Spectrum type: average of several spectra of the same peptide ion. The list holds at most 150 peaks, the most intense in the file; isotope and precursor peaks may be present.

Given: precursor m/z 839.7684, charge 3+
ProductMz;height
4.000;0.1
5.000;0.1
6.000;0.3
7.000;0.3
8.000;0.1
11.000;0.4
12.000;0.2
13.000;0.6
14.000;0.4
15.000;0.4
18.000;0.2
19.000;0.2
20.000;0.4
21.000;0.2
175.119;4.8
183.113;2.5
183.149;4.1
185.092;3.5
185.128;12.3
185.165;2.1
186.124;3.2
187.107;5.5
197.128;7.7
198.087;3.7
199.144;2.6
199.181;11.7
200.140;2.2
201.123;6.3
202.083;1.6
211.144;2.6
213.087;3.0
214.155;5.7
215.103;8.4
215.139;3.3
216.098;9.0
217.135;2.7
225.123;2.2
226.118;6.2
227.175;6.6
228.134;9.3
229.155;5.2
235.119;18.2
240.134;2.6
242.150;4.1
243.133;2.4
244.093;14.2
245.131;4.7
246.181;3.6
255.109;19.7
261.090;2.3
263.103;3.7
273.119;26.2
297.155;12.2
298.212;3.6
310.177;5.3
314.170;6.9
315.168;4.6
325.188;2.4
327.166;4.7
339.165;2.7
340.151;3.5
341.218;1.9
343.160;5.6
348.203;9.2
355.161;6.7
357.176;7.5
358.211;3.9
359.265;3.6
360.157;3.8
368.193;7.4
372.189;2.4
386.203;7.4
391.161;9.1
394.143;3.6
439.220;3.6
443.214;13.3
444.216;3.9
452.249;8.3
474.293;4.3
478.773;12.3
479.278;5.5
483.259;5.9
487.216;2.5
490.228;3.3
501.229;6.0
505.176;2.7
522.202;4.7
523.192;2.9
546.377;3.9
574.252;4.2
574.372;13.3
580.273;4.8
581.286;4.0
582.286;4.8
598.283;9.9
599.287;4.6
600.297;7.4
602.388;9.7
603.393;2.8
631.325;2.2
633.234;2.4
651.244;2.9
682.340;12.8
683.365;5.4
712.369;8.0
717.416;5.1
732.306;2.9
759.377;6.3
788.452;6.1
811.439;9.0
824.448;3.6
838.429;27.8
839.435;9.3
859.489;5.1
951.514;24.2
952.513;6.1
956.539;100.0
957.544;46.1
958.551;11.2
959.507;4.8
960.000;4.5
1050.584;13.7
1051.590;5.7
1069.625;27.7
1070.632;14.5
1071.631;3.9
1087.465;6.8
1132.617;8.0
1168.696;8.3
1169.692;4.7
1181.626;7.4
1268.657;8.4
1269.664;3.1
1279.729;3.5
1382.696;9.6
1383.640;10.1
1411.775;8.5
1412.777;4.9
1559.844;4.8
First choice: GSQIDVVEMFDQVIPAADKDIVK (confidence 99%)
Mods: none; Intensity explained: 52%; Protein's organism: Escherichia coli; Stretches of unproven order: G1-Q3, V7-F10, D11-Q12, V22-K23
Identified fragments:
956.539: y9
957.544: y9 iso1
1069.625: y10
273.119: b3
255.109: b3-H2O
1070.632: y10 iso1
443.214: DVVE internal
682.340: b7-NH3
478.773: y9^2
958.551: y9 iso2
598.283: PAADKD internal
602.388: y5
391.161: FDQ internal
1411.775: y13
1168.696: y11
357.176: QID internal
368.193: b4-H2O
386.203: b4
600.297: b6
314.170: DVV internal
355.161: PAAD internal
788.452: y7
501.229: b5
483.259: PAADK internal
343.160: DQV internal
479.278: y9^2 iso1
229.155: y2-NH3
717.416: y6
859.489: y8
1412.777: y13 iso1
959.507: y17^2
582.286: b6-H2O
1169.692: y11 iso1
522.202: MFDQ internal
315.168: ADK internal
599.287: PAADKD internal iso1
960.000: y17^2 iso1
474.293: y4
1071.631: y10 iso2
358.211: a4
444.216: DVVE internal iso1
360.157: VEM internal
359.265: y3
394.143: MFD internal
246.181: y2
1279.729: y12-NH3
490.228: FDQV internal
523.192: EMFD internal
603.393: y5 iso1
240.134: PAA internal
341.218: QVI internal

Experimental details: The sample was sourced from Escherichia coli. The fragmentation method was HCD.